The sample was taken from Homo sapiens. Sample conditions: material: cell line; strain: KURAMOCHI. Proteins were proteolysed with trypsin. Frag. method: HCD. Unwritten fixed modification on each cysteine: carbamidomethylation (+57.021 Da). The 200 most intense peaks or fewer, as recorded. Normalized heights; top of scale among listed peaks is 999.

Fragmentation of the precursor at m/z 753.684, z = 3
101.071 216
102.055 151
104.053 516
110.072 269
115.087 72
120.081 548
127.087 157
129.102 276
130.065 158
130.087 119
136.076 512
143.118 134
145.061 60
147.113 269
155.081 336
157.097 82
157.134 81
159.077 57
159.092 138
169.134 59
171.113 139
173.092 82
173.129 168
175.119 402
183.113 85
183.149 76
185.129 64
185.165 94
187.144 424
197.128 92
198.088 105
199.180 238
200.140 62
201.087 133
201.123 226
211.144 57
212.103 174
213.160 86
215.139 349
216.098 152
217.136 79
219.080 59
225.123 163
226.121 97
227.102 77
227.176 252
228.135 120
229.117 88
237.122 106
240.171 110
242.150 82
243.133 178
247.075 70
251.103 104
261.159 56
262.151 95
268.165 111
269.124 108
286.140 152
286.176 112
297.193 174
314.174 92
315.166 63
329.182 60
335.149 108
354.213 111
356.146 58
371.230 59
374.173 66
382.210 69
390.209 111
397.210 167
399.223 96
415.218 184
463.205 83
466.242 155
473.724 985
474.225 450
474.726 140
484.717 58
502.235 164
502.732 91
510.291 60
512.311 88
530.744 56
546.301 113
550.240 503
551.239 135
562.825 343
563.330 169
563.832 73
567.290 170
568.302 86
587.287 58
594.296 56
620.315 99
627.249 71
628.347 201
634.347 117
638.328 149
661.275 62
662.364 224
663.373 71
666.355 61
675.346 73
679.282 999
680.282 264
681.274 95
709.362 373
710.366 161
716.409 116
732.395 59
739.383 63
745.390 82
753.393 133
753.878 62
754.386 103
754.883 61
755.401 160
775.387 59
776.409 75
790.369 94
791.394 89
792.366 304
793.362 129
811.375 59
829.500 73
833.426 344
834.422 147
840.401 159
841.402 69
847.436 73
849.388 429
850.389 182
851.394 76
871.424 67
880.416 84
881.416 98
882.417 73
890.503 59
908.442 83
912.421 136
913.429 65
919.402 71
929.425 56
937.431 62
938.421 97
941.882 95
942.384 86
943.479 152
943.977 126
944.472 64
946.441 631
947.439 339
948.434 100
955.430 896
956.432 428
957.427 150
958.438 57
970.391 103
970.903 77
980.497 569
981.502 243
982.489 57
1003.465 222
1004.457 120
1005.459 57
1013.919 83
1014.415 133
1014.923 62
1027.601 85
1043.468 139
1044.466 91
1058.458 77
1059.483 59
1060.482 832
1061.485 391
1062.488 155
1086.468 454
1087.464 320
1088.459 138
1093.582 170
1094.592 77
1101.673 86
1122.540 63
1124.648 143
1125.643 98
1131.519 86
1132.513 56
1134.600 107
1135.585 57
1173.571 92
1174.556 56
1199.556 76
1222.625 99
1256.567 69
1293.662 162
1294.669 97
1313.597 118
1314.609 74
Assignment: (+43.01)-TAIHTAAMDMLGGPGIESQCR, 99%
Mods: carbamylation on the N-terminus; Molecular formula: C91H151N29O32S3; Calculated monoisotopic mass: 2258.0242 Da; Protein: Hydroxysteroid dehydrogenase-like protein 2 (HSDL2, Q6YN16); Species: Homo sapiens; Precursor neutral mass: 2258.030 Da
Fragment matches: 101.071 -> imm Q, 102.055 -> imm E, 104.053 -> imm M, 110.072 -> imm H, 127.087 -> internal-GP-CO, 143.118 -> internal-LG-CO, 145.061 -> b_1, 155.081 -> internal-GP, 157.134 -> internal-AI-CO, 171.113 -> internal-LG, 173.092 -> internal-TA, 175.119 -> y_1, 185.129 -> internal-AI, 198.088 -> b_2-H2O, 212.103 -> internal-GGP, 215.139 -> internal-IE-CO, 216.098 -> b_2, 219.080 -> internal-MD-CO, 225.123 -> internal-IE-H2O, 228.135 -> internal-LGG, 243.133 -> internal-IE, 247.075 -> internal-MD, 268.165 -> internal-PGI, 269.124 -> internal-GGPG, 329.182 -> b_3, 335.149 -> y_2, 397.210 -> internal-PGIE, 463.205 -> y_3, 466.242 -> b_4, 473.724 -> y_8^2+, 474.225 -> y_8^2+ isotope, 474.726 -> y_8^2+ 2nd isotope, 502.235 -> y_9^2+, 502.732 -> y_9^2+ isotope, 530.744 -> y_10^2+, 550.240 -> y_4, 551.239 -> y_4 isotope, 567.290 -> b_5, 587.287 -> y_11^2+, 620.315 -> b_6-H2O, 638.328 -> b_6, 661.275 -> y_5-H2O, 679.282 -> y_5, 680.282 -> y_5 isotope, 709.362 -> b_7, 710.366 -> b_7 isotope, 792.366 -> y_6, 793.362 -> y_6 isotope, 840.401 -> b_8, 841.402 -> b_8 isotope, 849.388 -> y_7, 850.389 -> y_7 isotope, 851.394 -> y_7 2nd isotope, 946.441 -> y_8, 947.439 -> y_8 isotope, 955.430 -> b_9, 956.432 -> b_9 isotope, 957.427 -> b_9 2nd isotope, 958.438 -> b_9 3rd isotope, 1003.465 -> y_9, 1060.482 -> y_10, 1061.485 -> y_10 isotope, 1062.488 -> y_10 2nd isotope, 1086.468 -> b_10, 1087.464 -> b_10 isotope, 1088.459 -> b_10 2nd isotope, 1173.571 -> y_11, 1199.556 -> b_11, 1256.567 -> b_12, 1313.597 -> b_13, 1314.609 -> b_13 isotope